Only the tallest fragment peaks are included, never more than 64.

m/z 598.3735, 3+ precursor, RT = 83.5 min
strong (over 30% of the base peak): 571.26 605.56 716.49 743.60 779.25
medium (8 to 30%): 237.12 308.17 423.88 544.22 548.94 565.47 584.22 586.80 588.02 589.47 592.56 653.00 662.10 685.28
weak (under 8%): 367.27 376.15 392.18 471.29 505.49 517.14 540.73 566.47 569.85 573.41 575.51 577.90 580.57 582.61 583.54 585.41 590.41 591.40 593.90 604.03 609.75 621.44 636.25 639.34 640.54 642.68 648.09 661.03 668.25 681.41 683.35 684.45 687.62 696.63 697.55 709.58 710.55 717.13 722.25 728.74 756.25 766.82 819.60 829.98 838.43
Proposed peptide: VHAYIISYLK[TMT6plex]K[TMT6plex] 99%
Molecular formula: C81[13C]8H143N17[15N]2O19 | Precursor error: -1.7 ppm | Matched intensity: 52% | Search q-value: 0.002 | Neutral mass: 1792.099 Da
Interpreted peaks:
237.12 → b2
308.17 → b3
376.15 → y1
423.88 → y3^2
471.29 → b4
548.94 → y5^2
565.47 → y10^3
584.22 → b5
585.41 → b5+i
592.56 → precursor-18^3
605.56 → y6^2
653.00 → y7-18^2
662.10 → y7^2
716.49 → y2-17
743.60 → y8^2
779.25 → y9^2

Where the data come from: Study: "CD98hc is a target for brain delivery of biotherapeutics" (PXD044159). The sample originates from Homo sapiens. For digestion, trypsin was used. Instrument and fragmentation method: Orbitrap Fusion, CID. MS2 resolution: low (0.5 m/z tolerance).